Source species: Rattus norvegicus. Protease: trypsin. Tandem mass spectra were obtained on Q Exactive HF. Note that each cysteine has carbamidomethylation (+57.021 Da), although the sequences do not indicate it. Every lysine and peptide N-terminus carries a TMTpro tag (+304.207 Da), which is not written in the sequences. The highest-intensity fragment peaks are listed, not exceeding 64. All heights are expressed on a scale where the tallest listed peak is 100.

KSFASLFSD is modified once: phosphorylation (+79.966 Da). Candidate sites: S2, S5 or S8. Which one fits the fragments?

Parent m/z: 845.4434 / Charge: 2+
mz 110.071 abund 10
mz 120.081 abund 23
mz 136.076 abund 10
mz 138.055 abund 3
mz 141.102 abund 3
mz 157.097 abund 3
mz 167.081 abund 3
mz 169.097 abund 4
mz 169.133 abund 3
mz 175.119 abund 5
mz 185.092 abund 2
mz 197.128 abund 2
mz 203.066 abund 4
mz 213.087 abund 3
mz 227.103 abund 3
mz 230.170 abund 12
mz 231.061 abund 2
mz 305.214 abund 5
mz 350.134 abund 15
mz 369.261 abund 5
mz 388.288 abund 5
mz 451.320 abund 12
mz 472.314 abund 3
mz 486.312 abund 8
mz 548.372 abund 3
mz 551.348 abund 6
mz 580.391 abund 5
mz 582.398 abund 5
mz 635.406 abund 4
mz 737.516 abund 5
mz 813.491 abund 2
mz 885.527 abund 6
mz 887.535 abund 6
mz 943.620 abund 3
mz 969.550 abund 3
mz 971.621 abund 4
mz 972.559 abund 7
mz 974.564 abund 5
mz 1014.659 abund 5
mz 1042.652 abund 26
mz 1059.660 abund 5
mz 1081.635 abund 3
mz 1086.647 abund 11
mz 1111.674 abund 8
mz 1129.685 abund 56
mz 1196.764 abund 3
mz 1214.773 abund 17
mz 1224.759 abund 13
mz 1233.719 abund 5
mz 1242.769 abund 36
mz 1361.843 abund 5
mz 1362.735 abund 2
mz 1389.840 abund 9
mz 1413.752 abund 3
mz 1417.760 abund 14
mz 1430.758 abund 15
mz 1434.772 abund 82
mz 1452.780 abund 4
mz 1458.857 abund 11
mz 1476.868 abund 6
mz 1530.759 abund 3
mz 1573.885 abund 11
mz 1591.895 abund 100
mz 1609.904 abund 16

The site is S8: KSFASLFS[Phospho]D. The ions b5 at 1129.685, b6 at 1242.769 and b7 at 1389.840 fit S8 and not S5. Take b4 at 1042.652, b5 at 1129.685 and b6 at 1242.769: this evidence fits S8 and not S2.

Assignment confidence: very high
Annotated peaks: 737.516 -> b1 | 971.621 -> b3 | 1042.652 -> b4 | 1129.685 -> b5 | 1242.769 -> b6 | 1389.840 -> b7 | 203.066 -> y2-H3PO4 | 350.134 -> y3-H3PO4 | 1111.674 -> b5-H2O | 1224.759 -> b6-H2O | 1458.857 -> b8-H3PO4 | 943.620 -> a3 | 1014.659 -> a4 | 1214.773 -> a6 | 1361.843 -> a7 | 120.081 -> immonium F | 305.214 -> cleaved tag